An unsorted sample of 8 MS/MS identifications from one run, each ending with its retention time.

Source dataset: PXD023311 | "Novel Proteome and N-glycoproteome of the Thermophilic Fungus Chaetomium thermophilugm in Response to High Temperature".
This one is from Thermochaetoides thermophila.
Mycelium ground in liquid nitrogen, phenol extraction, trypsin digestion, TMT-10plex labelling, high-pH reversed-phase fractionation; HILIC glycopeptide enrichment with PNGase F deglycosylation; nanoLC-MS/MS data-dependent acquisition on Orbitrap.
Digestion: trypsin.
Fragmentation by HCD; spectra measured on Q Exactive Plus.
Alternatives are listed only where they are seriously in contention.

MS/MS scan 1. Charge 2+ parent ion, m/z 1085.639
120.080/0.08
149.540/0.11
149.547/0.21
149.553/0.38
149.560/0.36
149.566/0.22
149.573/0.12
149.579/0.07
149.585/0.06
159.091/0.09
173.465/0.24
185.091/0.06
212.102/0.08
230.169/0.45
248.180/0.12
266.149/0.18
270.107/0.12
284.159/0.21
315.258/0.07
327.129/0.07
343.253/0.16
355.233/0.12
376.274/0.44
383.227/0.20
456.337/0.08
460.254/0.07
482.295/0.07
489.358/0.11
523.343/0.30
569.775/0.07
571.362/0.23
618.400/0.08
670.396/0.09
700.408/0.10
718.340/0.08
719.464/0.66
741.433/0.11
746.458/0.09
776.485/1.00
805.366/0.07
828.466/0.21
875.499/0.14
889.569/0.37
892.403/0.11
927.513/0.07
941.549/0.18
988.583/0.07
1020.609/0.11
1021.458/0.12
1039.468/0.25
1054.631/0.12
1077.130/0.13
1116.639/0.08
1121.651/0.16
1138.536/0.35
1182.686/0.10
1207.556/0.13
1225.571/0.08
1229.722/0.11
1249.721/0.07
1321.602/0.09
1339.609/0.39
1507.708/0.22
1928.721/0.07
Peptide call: [TMT6plex]-LLDEQILQLEQELK[TMT6plex]
Est. probability: 99%
Fragment assignments:
120.080/0.08 <unassigned>
149.540/0.11 <unassigned>
149.547/0.21 <unassigned>
149.553/0.38 <unassigned>
149.560/0.36 <unassigned>
149.566/0.22 <unassigned>
149.573/0.12 <unassigned>
149.579/0.07 <unassigned>
149.585/0.06 <unassigned>
159.091/0.09 <unassigned>
173.465/0.24 <unassigned>
185.091/0.06 <unassigned>
212.102/0.08 <unassigned>
230.169/0.45 <whole tag>
248.180/0.12 <unassigned>
266.149/0.18 <unassigned>
270.107/0.12 <unassigned>
284.159/0.21 <unassigned>
315.258/0.07 <a1>
327.129/0.07 <unassigned>
343.253/0.16 <b1>
355.233/0.12 <QIL internal>
376.274/0.44 <y1>
383.227/0.20 <unassigned>
456.337/0.08 <b2>
460.254/0.07 <unassigned>
482.295/0.07 <unassigned>
489.358/0.11 <y2>
523.343/0.30 <unassigned>
569.775/0.07 <unassigned>
571.362/0.23 <b3>
618.400/0.08 <y3>
670.396/0.09 <unassigned>
700.408/0.10 <b4>
718.340/0.08 <unassigned>
719.464/0.66 <unassigned>
741.433/0.11 <unassigned>
746.458/0.09 <y4>
776.485/1.00 <unassigned>
805.366/0.07 <unassigned>
828.466/0.21 <b5>
875.499/0.14 <y5>
889.569/0.37 <unassigned>
892.403/0.11 <unassigned>
927.513/0.07 <unassigned>
941.549/0.18 <b6>
988.583/0.07 <y6>
1020.609/0.11 <unassigned>
1021.458/0.12 <unassigned>
1039.468/0.25 <unassigned>
1054.631/0.12 <b7>
1077.130/0.13 <precursor-NH3²⁺>
1116.639/0.08 <y7>
1121.651/0.16 <unassigned>
1138.536/0.35 <unassigned>
1182.686/0.10 <b8>
1207.556/0.13 <unassigned>
1225.571/0.08 <unassigned>
1229.722/0.11 <y8>
1249.721/0.07 <unassigned>
1321.602/0.09 <unassigned>
1339.609/0.39 <unassigned>
1507.708/0.22 <unassigned>
1928.721/0.07 <unassigned>
RT (min): 35.4

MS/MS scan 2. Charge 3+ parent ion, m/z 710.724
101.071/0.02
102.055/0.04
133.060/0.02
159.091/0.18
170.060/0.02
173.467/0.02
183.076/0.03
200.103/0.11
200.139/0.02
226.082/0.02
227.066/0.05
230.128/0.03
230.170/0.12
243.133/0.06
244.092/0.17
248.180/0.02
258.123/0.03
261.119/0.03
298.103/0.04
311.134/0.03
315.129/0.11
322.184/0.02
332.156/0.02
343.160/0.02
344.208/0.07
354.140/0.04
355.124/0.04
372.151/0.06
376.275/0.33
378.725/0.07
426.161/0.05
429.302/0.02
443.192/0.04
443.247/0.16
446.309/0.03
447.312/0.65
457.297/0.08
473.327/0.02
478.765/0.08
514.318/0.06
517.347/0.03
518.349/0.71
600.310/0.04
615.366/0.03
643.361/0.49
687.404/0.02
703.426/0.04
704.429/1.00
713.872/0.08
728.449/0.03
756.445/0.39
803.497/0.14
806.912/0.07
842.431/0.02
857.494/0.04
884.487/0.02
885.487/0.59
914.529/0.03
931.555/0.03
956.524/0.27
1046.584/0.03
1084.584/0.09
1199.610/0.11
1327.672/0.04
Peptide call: [TMT6plex]-NLGELEAQDQVWAAK[TMT6plex]
Est. probability: 99%
Fragment assignments:
101.071/0.02 <imm(Q)>
102.055/0.04 <imm(E)>
133.060/0.02 <unassigned>
159.091/0.18 <imm(W)>
170.060/0.02 <unassigned>
173.467/0.02 <unassigned>
183.076/0.03 <unassigned>
200.103/0.11 <AQ internal>
200.139/0.02 <unassigned>
226.082/0.02 <unassigned>
227.066/0.05 <unassigned>
230.128/0.03 <WA-CO internal>
230.170/0.12 <whole tag>
243.133/0.06 <EL internal>
244.092/0.17 <QD internal>
248.180/0.02 <unassigned>
258.123/0.03 <WA internal>
261.119/0.03 <unassigned>
298.103/0.04 <unassigned>
311.134/0.03 <unassigned>
315.129/0.11 <AQD internal>
322.184/0.02 <unassigned>
332.156/0.02 <unassigned>
343.160/0.02 <DQV internal>
344.208/0.07 <unassigned>
354.140/0.04 <unassigned>
355.124/0.04 <unassigned>
372.151/0.06 <QDQ internal>
376.275/0.33 <y1>
378.725/0.07 <unassigned>
426.161/0.05 <unassigned>
429.302/0.02 <a2>
443.192/0.04 <unassigned>
443.247/0.16 <unassigned>
446.309/0.03 <unassigned>
447.312/0.65 <y2>
457.297/0.08 <b2>
473.327/0.02 <unassigned>
478.765/0.08 <unassigned>
514.318/0.06 <b3>
517.347/0.03 <unassigned>
518.349/0.71 <y3>
600.310/0.04 <unassigned>
615.366/0.03 <a4>
643.361/0.49 <b4>
687.404/0.02 <y4-NH3>
703.426/0.04 <unassigned>
704.429/1.00 <y4>
713.872/0.08 <unassigned>
728.449/0.03 <a5>
756.445/0.39 <b5>
803.497/0.14 <y5>
806.912/0.07 <unassigned>
842.431/0.02 <unassigned>
857.494/0.04 <a6>
884.487/0.02 <unassigned>
885.487/0.59 <b6>
914.529/0.03 <y6-NH3>
931.555/0.03 <y6>
956.524/0.27 <b7>
1046.584/0.03 <y7>
1084.584/0.09 <b8>
1199.610/0.11 <b9>
1327.672/0.04 <b10>
RT (min): 27.3

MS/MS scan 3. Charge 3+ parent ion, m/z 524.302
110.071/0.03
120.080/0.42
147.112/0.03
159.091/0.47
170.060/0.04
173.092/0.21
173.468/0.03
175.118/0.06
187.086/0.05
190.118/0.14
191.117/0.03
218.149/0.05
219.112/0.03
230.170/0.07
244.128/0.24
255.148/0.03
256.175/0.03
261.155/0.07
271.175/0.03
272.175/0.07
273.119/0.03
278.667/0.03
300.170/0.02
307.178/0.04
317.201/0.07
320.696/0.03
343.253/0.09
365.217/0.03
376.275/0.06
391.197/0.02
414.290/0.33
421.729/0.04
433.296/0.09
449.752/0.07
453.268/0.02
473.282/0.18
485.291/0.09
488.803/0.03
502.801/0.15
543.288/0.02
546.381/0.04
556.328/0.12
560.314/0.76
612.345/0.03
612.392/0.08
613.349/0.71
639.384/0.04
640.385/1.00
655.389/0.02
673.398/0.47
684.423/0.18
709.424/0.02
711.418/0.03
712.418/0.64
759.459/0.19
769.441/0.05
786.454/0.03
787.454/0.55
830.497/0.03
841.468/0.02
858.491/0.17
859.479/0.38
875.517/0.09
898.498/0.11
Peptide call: [TMT6plex]-SPAAGVWLSGQIR
Est. probability: 99%
Fragment assignments:
110.071/0.03 <unassigned>
120.080/0.42 <unassigned>
147.112/0.03 <unassigned>
159.091/0.47 <imm(W)>
170.060/0.04 <unassigned>
173.092/0.21 <unassigned>
173.468/0.03 <unassigned>
175.118/0.06 <y1>
187.086/0.05 <unassigned>
190.118/0.14 <unassigned>
191.117/0.03 <unassigned>
218.149/0.05 <unassigned>
219.112/0.03 <unassigned>
230.170/0.07 <whole tag>
244.128/0.24 <unassigned>
255.148/0.03 <unassigned>
256.175/0.03 <unassigned>
261.155/0.07 <unassigned>
271.175/0.03 <y2-NH3>
272.175/0.07 <WL-CO internal>
273.119/0.03 <SGQ internal>
278.667/0.03 <unassigned>
300.170/0.02 <WL internal>
307.178/0.04 <unassigned>
317.201/0.07 <b1>
320.696/0.03 <unassigned>
343.253/0.09 <unassigned>
365.217/0.03 <unassigned>
376.275/0.06 <unassigned>
391.197/0.02 <unassigned>
414.290/0.33 <unassigned>
421.729/0.04 <y7-NH3²⁺>
433.296/0.09 <unassigned>
449.752/0.07 <unassigned>
453.268/0.02 <unassigned>
473.282/0.18 <y4>
485.291/0.09 <b3>
488.803/0.03 <unassigned>
502.801/0.15 <unassigned>
543.288/0.02 <y5-NH3>
546.381/0.04 <unassigned>
556.328/0.12 <b4>
560.314/0.76 <y5>
612.345/0.03 <unassigned>
612.392/0.08 <unassigned>
613.349/0.71 <b5>
639.384/0.04 <unassigned>
640.385/1.00 <unassigned>
655.389/0.02 <y6-H2O>
673.398/0.47 <y6>
684.423/0.18 <a6>
709.424/0.02 <unassigned>
711.418/0.03 <unassigned>
712.418/0.64 <b6>
759.459/0.19 <unassigned>
769.441/0.05 <unassigned>
786.454/0.03 <unassigned>
787.454/0.55 <unassigned>
830.497/0.03 <unassigned>
841.468/0.02 <y7-H2O>
858.491/0.17 <unassigned>
859.479/0.38 <y7>
875.517/0.09 <unassigned>
898.498/0.11 <b7>
RT (min): 25.2

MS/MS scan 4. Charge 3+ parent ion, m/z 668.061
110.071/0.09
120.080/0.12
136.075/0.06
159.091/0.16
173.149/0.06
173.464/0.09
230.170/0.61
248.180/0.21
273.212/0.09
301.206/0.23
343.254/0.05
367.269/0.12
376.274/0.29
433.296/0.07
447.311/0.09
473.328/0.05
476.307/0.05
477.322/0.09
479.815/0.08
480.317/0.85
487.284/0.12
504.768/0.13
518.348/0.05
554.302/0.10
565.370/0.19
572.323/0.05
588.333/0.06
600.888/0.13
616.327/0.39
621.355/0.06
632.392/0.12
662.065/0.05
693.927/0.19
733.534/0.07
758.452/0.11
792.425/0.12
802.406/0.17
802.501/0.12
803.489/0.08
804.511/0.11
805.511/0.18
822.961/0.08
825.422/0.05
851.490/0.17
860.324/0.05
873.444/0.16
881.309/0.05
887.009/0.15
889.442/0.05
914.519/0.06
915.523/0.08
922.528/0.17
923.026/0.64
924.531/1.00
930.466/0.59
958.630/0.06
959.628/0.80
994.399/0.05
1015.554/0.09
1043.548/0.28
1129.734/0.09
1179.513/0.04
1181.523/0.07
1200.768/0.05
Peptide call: [TMT6plex]-AWEWAGIPEK[TMT6plex]K[TMT6plex]
Est. probability: 99%
Fragment assignments:
110.071/0.09 <unassigned>
120.080/0.12 <unassigned>
136.075/0.06 <unassigned>
159.091/0.16 <imm(W)>
173.149/0.06 <unassigned>
173.464/0.09 <unassigned>
230.170/0.61 <whole tag>
248.180/0.21 <unassigned>
273.212/0.09 <a1>
301.206/0.23 <b1>
343.254/0.05 <unassigned>
367.269/0.12 <y2²⁺>
376.274/0.29 <y1>
433.296/0.07 <unassigned>
447.311/0.09 <unassigned>
473.328/0.05 <unassigned>
476.307/0.05 <unassigned>
477.322/0.09 <unassigned>
479.815/0.08 <unassigned>
480.317/0.85 <y4²⁺>
487.284/0.12 <b2>
504.768/0.13 <unassigned>
518.348/0.05 <unassigned>
554.302/0.10 <unassigned>
565.370/0.19 <y6²⁺>
572.323/0.05 <unassigned>
588.333/0.06 <a3>
600.888/0.13 <y7²⁺>
616.327/0.39 <b3>
621.355/0.06 <unassigned>
632.392/0.12 <unassigned>
662.065/0.05 <unassigned>
693.927/0.19 <y8²⁺>
733.534/0.07 <y2>
758.452/0.11 <y9²⁺>
792.425/0.12 <unassigned>
802.406/0.17 <b4>
802.501/0.12 <unassigned>
803.489/0.08 <unassigned>
804.511/0.11 <unassigned>
805.511/0.18 <unassigned>
822.961/0.08 <unassigned>
825.422/0.05 <unassigned>
851.490/0.17 <y10²⁺>
860.324/0.05 <unassigned>
873.444/0.16 <b5>
881.309/0.05 <unassigned>
887.009/0.15 <unassigned>
889.442/0.05 <unassigned>
914.519/0.06 <unassigned>
915.523/0.08 <unassigned>
922.528/0.17 <unassigned>
923.026/0.64 <unassigned>
924.531/1.00 <unassigned>
930.466/0.59 <b6>
958.630/0.06 <unassigned>
959.628/0.80 <y4>
994.399/0.05 <unassigned>
1015.554/0.09 <a7>
1043.548/0.28 <b7>
1129.734/0.09 <y6>
1179.513/0.04 <unassigned>
1181.523/0.07 <unassigned>
1200.768/0.05 <y7>
RT (min): 26.1

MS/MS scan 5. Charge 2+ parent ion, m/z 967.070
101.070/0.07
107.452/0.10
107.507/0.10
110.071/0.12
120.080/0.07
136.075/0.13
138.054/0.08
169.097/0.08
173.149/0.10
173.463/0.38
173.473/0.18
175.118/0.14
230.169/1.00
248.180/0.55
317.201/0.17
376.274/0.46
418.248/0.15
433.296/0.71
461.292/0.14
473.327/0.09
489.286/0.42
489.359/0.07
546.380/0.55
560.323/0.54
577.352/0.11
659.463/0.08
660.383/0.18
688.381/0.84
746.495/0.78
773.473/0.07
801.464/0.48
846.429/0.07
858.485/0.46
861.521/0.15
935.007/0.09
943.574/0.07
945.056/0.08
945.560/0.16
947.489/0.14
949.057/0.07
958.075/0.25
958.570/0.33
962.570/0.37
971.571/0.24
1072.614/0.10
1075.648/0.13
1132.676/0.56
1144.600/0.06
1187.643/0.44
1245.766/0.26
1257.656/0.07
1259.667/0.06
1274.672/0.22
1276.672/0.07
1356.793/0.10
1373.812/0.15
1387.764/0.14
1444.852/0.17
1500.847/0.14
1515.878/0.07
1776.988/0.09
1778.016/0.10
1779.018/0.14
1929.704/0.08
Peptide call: [TMT6plex]-STAAQLGLTDSIIGK[TMT6plex]
Est. probability: 99%
Fragment assignments:
101.070/0.07 <imm(Q)>
107.452/0.10 <unassigned>
107.507/0.10 <unassigned>
110.071/0.12 <unassigned>
120.080/0.07 <unassigned>
136.075/0.13 <unassigned>
138.054/0.08 <unassigned>
169.097/0.08 <unassigned>
173.149/0.10 <unassigned>
173.463/0.38 <unassigned>
173.473/0.18 <unassigned>
175.118/0.14 <unassigned>
230.169/1.00 <whole tag>
248.180/0.55 <unassigned>
317.201/0.17 <b1>
376.274/0.46 <y1>
418.248/0.15 <b2>
433.296/0.71 <y2>
461.292/0.14 <a3>
473.327/0.09 <unassigned>
489.286/0.42 <b3>
489.359/0.07 <unassigned>
546.380/0.55 <y3>
560.323/0.54 <b4>
577.352/0.11 <unassigned>
659.463/0.08 <y4>
660.383/0.18 <a5>
688.381/0.84 <b5>
746.495/0.78 <y5>
773.473/0.07 <a6>
801.464/0.48 <b6>
846.429/0.07 <unassigned>
858.485/0.46 <b7>
861.521/0.15 <y6>
935.007/0.09 <unassigned>
943.574/0.07 <a8>
945.056/0.08 <unassigned>
945.560/0.16 <unassigned>
947.489/0.14 <unassigned>
949.057/0.07 <unassigned>
958.075/0.25 <unassigned>
958.570/0.33 <unassigned>
962.570/0.37 <y7>
971.571/0.24 <b8>
1072.614/0.10 <b9>
1075.648/0.13 <y8>
1132.676/0.56 <y9>
1144.600/0.06 <unassigned>
1187.643/0.44 <b10>
1245.766/0.26 <y10>
1257.656/0.07 <b11-NH3>
1259.667/0.06 <unassigned>
1274.672/0.22 <b11>
1276.672/0.07 <unassigned>
1356.793/0.10 <y11-NH3>
1373.812/0.15 <y11>
1387.764/0.14 <b12>
1444.852/0.17 <y12>
1500.847/0.14 <b13>
1515.878/0.07 <y13>
1776.988/0.09 <unassigned>
1778.016/0.10 <unassigned>
1779.018/0.14 <unassigned>
1929.704/0.08 <unassigned>
RT (min): 27.0

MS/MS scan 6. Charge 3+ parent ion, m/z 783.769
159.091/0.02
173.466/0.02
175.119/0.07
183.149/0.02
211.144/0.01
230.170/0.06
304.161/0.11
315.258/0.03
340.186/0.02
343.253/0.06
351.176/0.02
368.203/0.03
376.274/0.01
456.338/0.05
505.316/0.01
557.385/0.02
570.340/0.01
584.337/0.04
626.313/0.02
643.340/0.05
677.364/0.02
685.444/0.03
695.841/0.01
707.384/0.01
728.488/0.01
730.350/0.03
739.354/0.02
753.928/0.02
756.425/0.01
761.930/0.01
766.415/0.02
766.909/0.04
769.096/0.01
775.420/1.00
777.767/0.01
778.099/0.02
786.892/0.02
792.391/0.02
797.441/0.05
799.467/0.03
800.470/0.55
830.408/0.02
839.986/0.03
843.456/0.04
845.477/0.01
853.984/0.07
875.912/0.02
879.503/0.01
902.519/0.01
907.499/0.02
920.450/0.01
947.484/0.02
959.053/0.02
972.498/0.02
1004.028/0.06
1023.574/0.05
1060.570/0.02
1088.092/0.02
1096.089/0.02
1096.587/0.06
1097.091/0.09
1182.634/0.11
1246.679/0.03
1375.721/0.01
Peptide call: [TMT6plex]-ILTQDPNRPLESIPIEER
Est. probability: 99%
Fragment assignments:
159.091/0.02 <unassigned>
173.466/0.02 <unassigned>
175.119/0.07 <y1>
183.149/0.02 <PL-CO internal>
211.144/0.01 <PL internal>
230.170/0.06 <whole tag>
304.161/0.11 <y2>
315.258/0.03 <a1>
340.186/0.02 <PLE internal>
343.253/0.06 <b1>
351.176/0.02 <unassigned>
368.203/0.03 <PNR internal>
376.274/0.01 <unassigned>
456.338/0.05 <b2>
505.316/0.01 <unassigned>
557.385/0.02 <b3>
570.340/0.01 <unassigned>
584.337/0.04 <b8²⁺>
626.313/0.02 <y5-NH3>
643.340/0.05 <y5>
677.364/0.02 <unassigned>
685.444/0.03 <b4>
695.841/0.01 <unassigned>
707.384/0.01 <PNRPLE internal>
728.488/0.01 <unassigned>
730.350/0.03 <unassigned>
739.354/0.02 <unassigned>
753.928/0.02 <b11²⁺>
756.425/0.01 <y6>
761.930/0.01 <unassigned>
766.415/0.02 <y13-H2O²⁺>
766.909/0.04 <y13-NH3²⁺>
769.096/0.01 <unassigned>
775.420/1.00 <y13²⁺>
777.767/0.01 <precursor-H2O³⁺>
778.099/0.02 <precursor-NH3³⁺>
786.892/0.02 <unassigned>
792.391/0.02 <unassigned>
797.441/0.05 <b12²⁺>
799.467/0.03 <unassigned>
800.470/0.55 <b5>
830.408/0.02 <unassigned>
839.986/0.03 <unassigned>
843.456/0.04 <y7>
845.477/0.01 <b13-NH3²⁺>
853.984/0.07 <b13²⁺>
875.912/0.02 <unassigned>
879.503/0.01 <unassigned>
902.519/0.01 <b14²⁺>
907.499/0.02 <unassigned>
920.450/0.01 <unassigned>
947.484/0.02 <y16²⁺>
959.053/0.02 <b15²⁺>
972.498/0.02 <y8>
1004.028/0.06 <y17²⁺>
1023.574/0.05 <b16²⁺>
1060.570/0.02 <unassigned>
1088.092/0.02 <b17²⁺>
1096.089/0.02 <unassigned>
1096.587/0.06 <unassigned>
1097.091/0.09 <unassigned>
1182.634/0.11 <y10>
1246.679/0.03 <unassigned>
1375.721/0.01 <unassigned>
RT (min): 23.6

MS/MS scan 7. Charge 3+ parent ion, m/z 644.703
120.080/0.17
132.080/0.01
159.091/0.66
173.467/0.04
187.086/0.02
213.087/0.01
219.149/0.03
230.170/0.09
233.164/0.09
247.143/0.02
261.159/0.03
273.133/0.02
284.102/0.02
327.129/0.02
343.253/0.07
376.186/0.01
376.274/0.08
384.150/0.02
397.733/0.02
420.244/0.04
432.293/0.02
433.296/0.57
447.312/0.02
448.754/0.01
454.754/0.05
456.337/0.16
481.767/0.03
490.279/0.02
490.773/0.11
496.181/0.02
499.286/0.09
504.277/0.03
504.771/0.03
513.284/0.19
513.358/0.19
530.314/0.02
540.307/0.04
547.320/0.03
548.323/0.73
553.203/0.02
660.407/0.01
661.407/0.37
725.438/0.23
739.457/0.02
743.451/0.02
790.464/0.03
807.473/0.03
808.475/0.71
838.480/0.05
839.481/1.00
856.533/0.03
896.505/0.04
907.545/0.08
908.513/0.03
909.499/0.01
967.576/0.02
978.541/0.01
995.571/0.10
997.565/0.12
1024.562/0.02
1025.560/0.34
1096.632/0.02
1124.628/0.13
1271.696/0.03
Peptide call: [TMT6plex]-LLGPDNWVFLDGK[TMT6plex]
Est. probability: 99%
Fragment assignments:
120.080/0.17 <imm(F)>
132.080/0.01 <unassigned>
159.091/0.66 <imm(W)>
173.467/0.04 <unassigned>
187.086/0.02 <unassigned>
213.087/0.01 <PD internal>
219.149/0.03 <VF-CO internal>
230.170/0.09 <whole tag>
233.164/0.09 <FL-CO internal>
247.143/0.02 <VF internal>
261.159/0.03 <FL internal>
273.133/0.02 <unassigned>
284.102/0.02 <unassigned>
327.129/0.02 <PDN internal>
343.253/0.07 <b1>
376.186/0.01 <FLD internal>
376.274/0.08 <y1>
384.150/0.02 <GPDN internal>
397.733/0.02 <unassigned>
420.244/0.04 <unassigned>
432.293/0.02 <unassigned>
433.296/0.57 <y2>
447.312/0.02 <unassigned>
448.754/0.01 <unassigned>
454.754/0.05 <unassigned>
456.337/0.16 <b2>
481.767/0.03 <unassigned>
490.279/0.02 <unassigned>
490.773/0.11 <unassigned>
496.181/0.02 <unassigned>
499.286/0.09 <unassigned>
504.277/0.03 <unassigned>
504.771/0.03 <unassigned>
513.284/0.19 <unassigned>
513.358/0.19 <b3>
530.314/0.02 <y3-H2O>
540.307/0.04 <unassigned>
547.320/0.03 <y7²⁺>
548.323/0.73 <y3>
553.203/0.02 <unassigned>
660.407/0.01 <unassigned>
661.407/0.37 <y4>
725.438/0.23 <b5>
739.457/0.02 <unassigned>
743.451/0.02 <unassigned>
790.464/0.03 <y5-H2O>
807.473/0.03 <unassigned>
808.475/0.71 <y5>
838.480/0.05 <unassigned>
839.481/1.00 <b6>
856.533/0.03 <unassigned>
896.505/0.04 <unassigned>
907.545/0.08 <y6>
908.513/0.03 <unassigned>
909.499/0.01 <unassigned>
967.576/0.02 <unassigned>
978.541/0.01 <unassigned>
995.571/0.10 <unassigned>
997.565/0.12 <a7>
1024.562/0.02 <unassigned>
1025.560/0.34 <b7>
1096.632/0.02 <a8>
1124.628/0.13 <b8>
1271.696/0.03 <b9>
RT (min): 34.5

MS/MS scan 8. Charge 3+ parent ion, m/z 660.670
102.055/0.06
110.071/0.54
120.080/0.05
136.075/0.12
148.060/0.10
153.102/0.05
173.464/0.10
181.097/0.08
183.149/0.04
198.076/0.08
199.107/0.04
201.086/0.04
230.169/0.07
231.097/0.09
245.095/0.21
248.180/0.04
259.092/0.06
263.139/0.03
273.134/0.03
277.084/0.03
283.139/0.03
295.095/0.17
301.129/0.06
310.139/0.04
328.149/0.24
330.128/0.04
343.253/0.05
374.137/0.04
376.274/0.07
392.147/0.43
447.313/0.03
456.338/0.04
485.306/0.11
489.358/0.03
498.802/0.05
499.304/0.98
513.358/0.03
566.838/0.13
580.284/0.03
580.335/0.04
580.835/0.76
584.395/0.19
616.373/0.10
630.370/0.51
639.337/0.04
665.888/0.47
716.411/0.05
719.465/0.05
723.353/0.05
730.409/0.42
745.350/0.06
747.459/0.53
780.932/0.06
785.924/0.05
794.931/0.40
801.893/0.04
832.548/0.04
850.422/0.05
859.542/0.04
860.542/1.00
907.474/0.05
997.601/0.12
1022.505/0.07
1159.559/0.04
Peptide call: [TMT6plex]-LLGAYLHYVAEEPM[Oxidation]E
Est. probability: 99%
Fragment assignments:
102.055/0.06 <imm(E)>
110.071/0.54 <imm(H)>
120.080/0.05 <unassigned>
136.075/0.12 <imm(Y)>
148.060/0.10 <y1>
153.102/0.05 <unassigned>
173.464/0.10 <unassigned>
181.097/0.08 <unassigned>
183.149/0.04 <unassigned>
198.076/0.08 <unassigned>
199.107/0.04 <unassigned>
201.086/0.04 <AE internal>
230.169/0.07 <whole tag>
231.097/0.09 <y2-CH4SO>
245.095/0.21 <PM[Oxidation] internal>
248.180/0.04 <unassigned>
259.092/0.06 <EE internal>
263.139/0.03 <YV internal>
273.134/0.03 <HY-CO internal>
277.084/0.03 <y2-H2O>
283.139/0.03 <unassigned>
295.095/0.17 <y2>
301.129/0.06 <HY internal>
310.139/0.04 <unassigned>
328.149/0.24 <y3-CH4SO>
330.128/0.04 <AEE internal>
343.253/0.05 <b1>
374.137/0.04 <y3-H2O>
376.274/0.07 <unassigned>
392.147/0.43 <y3>
447.313/0.03 <unassigned>
456.338/0.04 <b2>
485.306/0.11 <unassigned>
489.358/0.03 <unassigned>
498.802/0.05 <unassigned>
499.304/0.98 <b7²⁺>
513.358/0.03 <b3>
566.838/0.13 <unassigned>
580.284/0.03 <unassigned>
580.335/0.04 <unassigned>
580.835/0.76 <b8²⁺>
584.395/0.19 <b4>
616.373/0.10 <unassigned>
630.370/0.51 <b9²⁺>
639.337/0.04 <precursor-CH4SO³⁺>
665.888/0.47 <b10²⁺>
716.411/0.05 <unassigned>
719.465/0.05 <a5>
723.353/0.05 <unassigned>
730.409/0.42 <b11²⁺>
745.350/0.06 <unassigned>
747.459/0.53 <b5>
780.932/0.06 <unassigned>
785.924/0.05 <b12-H2O²⁺>
794.931/0.40 <b12²⁺>
801.893/0.04 <unassigned>
832.548/0.04 <a6>
850.422/0.05 <unassigned>
859.542/0.04 <unassigned>
860.542/1.00 <b6>
907.474/0.05 <unassigned>
997.601/0.12 <b7>
1022.505/0.07 <unassigned>
1159.559/0.04 <unassigned>
RT (min): 32.8